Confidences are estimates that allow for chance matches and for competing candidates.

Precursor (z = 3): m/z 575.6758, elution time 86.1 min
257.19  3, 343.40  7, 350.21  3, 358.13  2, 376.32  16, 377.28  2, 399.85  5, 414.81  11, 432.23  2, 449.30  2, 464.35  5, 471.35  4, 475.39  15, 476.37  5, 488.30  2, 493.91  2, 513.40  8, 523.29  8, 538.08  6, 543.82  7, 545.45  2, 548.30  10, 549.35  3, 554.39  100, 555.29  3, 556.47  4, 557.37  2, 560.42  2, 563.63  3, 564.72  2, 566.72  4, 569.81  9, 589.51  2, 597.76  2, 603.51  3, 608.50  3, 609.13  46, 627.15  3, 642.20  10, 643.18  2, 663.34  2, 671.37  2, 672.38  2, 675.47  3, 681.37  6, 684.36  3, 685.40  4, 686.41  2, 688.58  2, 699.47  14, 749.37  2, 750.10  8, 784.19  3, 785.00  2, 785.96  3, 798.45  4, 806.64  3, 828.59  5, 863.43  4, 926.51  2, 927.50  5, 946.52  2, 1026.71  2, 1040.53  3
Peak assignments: 376.32 y1, 699.47 y4, 414.81 b5(2+), 569.81 p-H2O(3+), 513.40 y2, 464.35 b6(2+), 828.59 b5, 927.50 b6, 399.85 y5(2+), 471.35 b2, 798.45 y5, 350.21 y4(2+), 257.19 y2(2+), 449.30 y6(2+), 377.28 y1 iso1, 1026.71 b7
Best hit: (+229.16)-QLPIM(+15.99)VVGEHK(+229.16) (almost certain, 99%)
PTMs: a TMT 6/10/11-plex tag on the N-terminus, oxidation on M5 and a TMT 6/10/11-plex tag on K11; Chemical formula: C72[13C]8H135N17[15N]2O20S; Theoretical neutral mass: 1724.0061 Da; Intensity explained: 23%; Protein match: WD repeat-containing protein 47 (WDR47, O94967)

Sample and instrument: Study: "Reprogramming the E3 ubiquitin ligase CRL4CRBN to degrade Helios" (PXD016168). The sample analysed here came from Homo sapiens. The sample: run type: fraction series; strain: Jurkat; material: cells; health: T-cell acute lymphoblastic leukemia cell line; time: 4 hours; tmt channels: vehicle (DMSO) x3, ALV1 1 µM, ALV2 1 µM; fraction: 22. Proteolysis: trypsin. MS/MS on Orbitrap Fusion Lumos, fragmentation by CID. Fragment tolerance: 0.5 m/z.